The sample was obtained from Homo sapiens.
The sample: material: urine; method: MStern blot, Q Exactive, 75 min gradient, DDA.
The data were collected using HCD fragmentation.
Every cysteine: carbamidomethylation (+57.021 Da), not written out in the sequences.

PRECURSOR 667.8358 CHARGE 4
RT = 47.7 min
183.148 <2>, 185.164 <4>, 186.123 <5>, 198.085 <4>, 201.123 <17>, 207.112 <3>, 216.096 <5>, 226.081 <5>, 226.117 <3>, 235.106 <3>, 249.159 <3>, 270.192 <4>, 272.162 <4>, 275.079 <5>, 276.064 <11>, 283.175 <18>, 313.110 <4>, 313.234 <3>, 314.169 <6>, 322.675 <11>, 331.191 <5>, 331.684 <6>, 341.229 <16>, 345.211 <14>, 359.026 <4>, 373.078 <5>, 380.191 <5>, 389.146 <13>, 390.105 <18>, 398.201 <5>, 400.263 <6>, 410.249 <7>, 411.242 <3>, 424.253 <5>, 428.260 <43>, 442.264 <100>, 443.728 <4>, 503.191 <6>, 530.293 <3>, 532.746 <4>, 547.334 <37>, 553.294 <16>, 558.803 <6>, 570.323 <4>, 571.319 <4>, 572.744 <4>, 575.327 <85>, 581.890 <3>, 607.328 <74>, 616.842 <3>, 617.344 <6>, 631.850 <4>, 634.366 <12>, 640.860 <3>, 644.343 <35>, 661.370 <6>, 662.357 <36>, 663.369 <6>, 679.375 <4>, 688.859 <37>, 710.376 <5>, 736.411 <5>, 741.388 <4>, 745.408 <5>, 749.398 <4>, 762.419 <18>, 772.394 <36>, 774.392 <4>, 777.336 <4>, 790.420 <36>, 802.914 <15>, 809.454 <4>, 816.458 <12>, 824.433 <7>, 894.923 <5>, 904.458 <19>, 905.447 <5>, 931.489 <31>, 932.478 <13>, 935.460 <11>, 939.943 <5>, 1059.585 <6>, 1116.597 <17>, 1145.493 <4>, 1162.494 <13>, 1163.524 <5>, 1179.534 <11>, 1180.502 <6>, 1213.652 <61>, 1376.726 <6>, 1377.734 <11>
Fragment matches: 186.123 (internal GK), 198.085 (internal SQ-H2O), 207.112 (internal SF-CO), 216.096 (internal SQ), 226.117 (internal QP), 235.106 (internal SF), 270.192 (b2), 272.162 (internal IAS), 275.079 (internal NC), 276.064 (internal CD), 283.175 (internal PGK), 313.234 (a3), 322.675 (b6-H2O^2+), 331.684 (b6^2+), 341.229 (b3), 345.211 (y3), 389.146 (internal CDI), 390.105 (internal NCD), 398.201 (internal PGKD), 400.263 (a4), 410.249 (b4-H2O), 424.253 (y4-H2O), 428.260 (b4), 442.264 (y4), 443.728 (b8-H2O^2+), 503.191 (internal NCDI), 530.293 (y9^2+), 532.746 (b9^2+), 547.334 (a5), 553.294 (y5-NH3), 558.803 (y10^2+), 570.323 (y5), 575.327 (b5), 607.328 (y11^2+), 634.366 (a6), 644.343 (b6-H2O), 662.357 (b6), 688.859 (y12^2+), 736.411 (y13-H2O^2+), 745.408 (y13^2+), 762.419 (a7), 790.420 (b7), 802.914 (y14^2+), 816.458 (y7), 904.458 (b8), 931.489 (y8), 939.943 (y16^2+), 1059.585 (y9), 1116.597 (y10), 1162.494 (b10-NH3), 1179.534 (b10), 1213.652 (y11), 1376.726 (y12)
Sequences that fit: {"RIASFSQNCDIYPGKDFVQPPTK": 0.99}
PTMs: only the fixed ones; Formula: C119H182N32O36S; Calculated monoisotopic mass: 2667.3115 Da; Mass error: +1.0 ppm; Share of listed intensity explained: 80%; Protein match: Kininogen-1 (KNG1, P01042); Organism: Homo sapiens; Neutral mass: 2667.314 Da